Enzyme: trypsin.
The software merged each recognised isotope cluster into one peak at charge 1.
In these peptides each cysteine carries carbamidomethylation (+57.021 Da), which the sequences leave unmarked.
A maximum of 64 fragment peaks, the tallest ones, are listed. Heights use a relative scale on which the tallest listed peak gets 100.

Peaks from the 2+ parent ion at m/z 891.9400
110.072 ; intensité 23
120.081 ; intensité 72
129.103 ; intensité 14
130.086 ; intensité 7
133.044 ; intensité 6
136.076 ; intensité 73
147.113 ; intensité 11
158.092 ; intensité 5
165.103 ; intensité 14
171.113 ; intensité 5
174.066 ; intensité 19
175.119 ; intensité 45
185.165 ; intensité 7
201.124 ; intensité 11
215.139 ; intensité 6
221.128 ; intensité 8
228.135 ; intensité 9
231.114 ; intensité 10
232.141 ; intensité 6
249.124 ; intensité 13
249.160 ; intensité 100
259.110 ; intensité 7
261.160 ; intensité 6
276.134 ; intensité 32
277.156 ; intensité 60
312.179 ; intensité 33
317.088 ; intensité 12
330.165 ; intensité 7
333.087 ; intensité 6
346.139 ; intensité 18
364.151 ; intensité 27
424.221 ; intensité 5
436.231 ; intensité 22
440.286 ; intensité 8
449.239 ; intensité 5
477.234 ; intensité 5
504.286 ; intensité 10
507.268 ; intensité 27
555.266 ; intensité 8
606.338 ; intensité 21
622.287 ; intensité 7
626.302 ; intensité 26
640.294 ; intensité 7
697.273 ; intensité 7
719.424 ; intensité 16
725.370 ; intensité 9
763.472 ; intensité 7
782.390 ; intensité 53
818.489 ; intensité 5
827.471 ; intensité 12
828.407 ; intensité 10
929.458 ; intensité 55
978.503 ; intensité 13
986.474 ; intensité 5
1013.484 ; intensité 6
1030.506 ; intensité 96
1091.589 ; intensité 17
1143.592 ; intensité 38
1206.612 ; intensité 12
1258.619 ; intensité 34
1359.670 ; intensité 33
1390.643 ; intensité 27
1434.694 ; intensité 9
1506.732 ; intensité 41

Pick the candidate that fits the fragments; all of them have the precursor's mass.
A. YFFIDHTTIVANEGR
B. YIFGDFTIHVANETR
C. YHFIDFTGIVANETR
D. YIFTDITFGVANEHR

Best fit: D

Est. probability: 99%
Matched peaks:
- 110.072: immonium H
- 120.081: immonium F
- 136.076: immonium Y
- 158.092: y1-NH3
- 171.113: int VA
- 175.119: y1
- 215.139: int IT
- 221.128: int FT-CO
- 228.135: int GVA
- 231.114: int FT-H2O
- 249.124: int FT
- 249.160: a2
- 261.160: int IF
- 277.156: b2
- 312.179: y2
- 330.165: int TDI
- 346.139: int FTD-H2O
- 364.151: int FTD
- 424.221: b3
- 477.234: int IFTD
- 555.266: y4
- 622.287: b5-H2O
- 626.302: y5
- 640.294: b5
- 725.370: y6
- 782.390: y7
- 929.458: y8
- 1013.484: y9-NH3
- 1030.506: y9
- 1143.592: y10
- 1258.619: y11
- 1359.670: y12
- 1506.732: y13